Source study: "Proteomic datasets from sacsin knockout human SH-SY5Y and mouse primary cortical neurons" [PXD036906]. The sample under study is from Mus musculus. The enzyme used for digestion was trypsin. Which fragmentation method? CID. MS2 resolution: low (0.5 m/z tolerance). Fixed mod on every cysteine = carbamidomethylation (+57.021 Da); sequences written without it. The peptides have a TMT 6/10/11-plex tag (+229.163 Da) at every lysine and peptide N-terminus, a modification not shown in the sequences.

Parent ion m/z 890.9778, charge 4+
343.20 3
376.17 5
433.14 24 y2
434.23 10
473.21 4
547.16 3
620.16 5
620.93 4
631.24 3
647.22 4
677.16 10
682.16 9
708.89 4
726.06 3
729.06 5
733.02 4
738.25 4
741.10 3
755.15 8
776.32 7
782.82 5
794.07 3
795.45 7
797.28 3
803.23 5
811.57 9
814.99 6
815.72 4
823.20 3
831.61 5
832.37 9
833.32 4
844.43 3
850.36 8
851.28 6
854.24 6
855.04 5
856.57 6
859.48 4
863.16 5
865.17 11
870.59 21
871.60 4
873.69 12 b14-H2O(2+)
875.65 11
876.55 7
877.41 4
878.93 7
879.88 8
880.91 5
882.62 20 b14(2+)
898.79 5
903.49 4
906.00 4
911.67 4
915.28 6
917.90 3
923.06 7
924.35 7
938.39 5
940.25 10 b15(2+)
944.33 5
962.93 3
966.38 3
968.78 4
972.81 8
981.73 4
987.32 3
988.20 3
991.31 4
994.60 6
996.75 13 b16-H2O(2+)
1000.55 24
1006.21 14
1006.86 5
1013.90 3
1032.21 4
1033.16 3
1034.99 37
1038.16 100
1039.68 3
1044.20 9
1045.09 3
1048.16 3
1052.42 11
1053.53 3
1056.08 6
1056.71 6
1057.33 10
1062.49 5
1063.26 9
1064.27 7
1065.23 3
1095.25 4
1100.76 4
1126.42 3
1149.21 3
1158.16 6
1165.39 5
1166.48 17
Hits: {"DVTLPLEAERPLVTDMTPSLETEM(+15.99)TLGK": "70%", "DVTLPLEAERPLVTDM(+15.99)TPSLETEMTLGK": "25%"}
Positional isomers that this scan does not fully resolve.
Source protein: Microtubule-associated protein 4 (Map4, P27546) | Measured neutral mass: 3559.882 Da